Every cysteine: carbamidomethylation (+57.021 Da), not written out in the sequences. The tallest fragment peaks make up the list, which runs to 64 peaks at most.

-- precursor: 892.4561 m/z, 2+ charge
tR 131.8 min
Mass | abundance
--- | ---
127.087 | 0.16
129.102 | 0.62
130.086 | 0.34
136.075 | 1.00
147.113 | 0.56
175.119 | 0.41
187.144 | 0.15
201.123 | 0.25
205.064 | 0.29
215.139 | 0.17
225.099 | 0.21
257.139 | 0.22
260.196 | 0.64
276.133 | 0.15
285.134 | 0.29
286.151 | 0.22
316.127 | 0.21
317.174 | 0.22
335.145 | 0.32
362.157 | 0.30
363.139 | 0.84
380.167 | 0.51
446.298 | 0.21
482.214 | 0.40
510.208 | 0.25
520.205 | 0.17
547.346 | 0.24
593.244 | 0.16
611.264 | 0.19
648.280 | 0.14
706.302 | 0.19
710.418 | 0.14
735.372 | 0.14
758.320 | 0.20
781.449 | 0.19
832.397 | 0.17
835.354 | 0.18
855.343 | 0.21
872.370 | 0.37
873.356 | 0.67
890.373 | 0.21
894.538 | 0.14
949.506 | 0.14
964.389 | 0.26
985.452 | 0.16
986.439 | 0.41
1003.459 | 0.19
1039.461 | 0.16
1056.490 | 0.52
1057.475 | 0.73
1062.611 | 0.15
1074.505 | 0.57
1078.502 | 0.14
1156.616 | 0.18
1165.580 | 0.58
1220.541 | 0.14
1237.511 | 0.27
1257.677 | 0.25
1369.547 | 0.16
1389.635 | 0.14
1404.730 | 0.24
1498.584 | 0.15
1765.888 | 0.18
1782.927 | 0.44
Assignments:
147.113	y1 +K
260.196	y2 +L
446.298	y4 +SV
547.346	y5 +T
710.418	y6 +Y
781.449	y7 +A
894.538	y8 +I
1156.616	y10 +FD
1257.677	y11 +T
1404.730	y12 +F
380.167	b3 +QNH
890.373	b7
1003.459	b8 +I
1074.505	b9 +A
129.102	y1-H2O
130.086	y1-NH3
225.099	b2-H2O
362.157	b3-H2O
363.139	b3-NH3
510.208	b4-NH3
611.264	b5-NH3
758.320	b6-NH3
872.370	b7-H2O
873.356	b7-NH3
985.452	b8-H2O
986.439	b8-NH3
1056.490	b9-H2O
1057.475	b9-NH3
1220.541	b10-NH3
257.139	internal HF-CO
285.134	internal HF
136.075	imm Y
Likeliest peptide: QNHFTFDIAYTSVLK, probability 99%
Modifications: none
Elemental formula: C83H122N20O24
Precursor mass error: +2.0 ppm
Bond coverage: 10 of 14
Protein match: 2,3-bisphosphoglycerate-dependent phosphoglycerate mutase (Smp_096760, G4VJD5)
Position in protein: 47-61
Organism: Schistosoma mansoni
Neutral mass: 1782.898 Da
Residues whose order the peaks leave open: Q1-H3, F6-D7, S12-V13

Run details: Sample origin: Schistosoma mansoni. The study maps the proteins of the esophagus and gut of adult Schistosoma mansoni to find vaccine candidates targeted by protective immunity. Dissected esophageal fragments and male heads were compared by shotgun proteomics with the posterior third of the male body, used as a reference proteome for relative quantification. Sample conditions: material: male posterior third (back end); time: adult, 45 days after mouse infection; sex: male. Digestion enzyme: trypsin.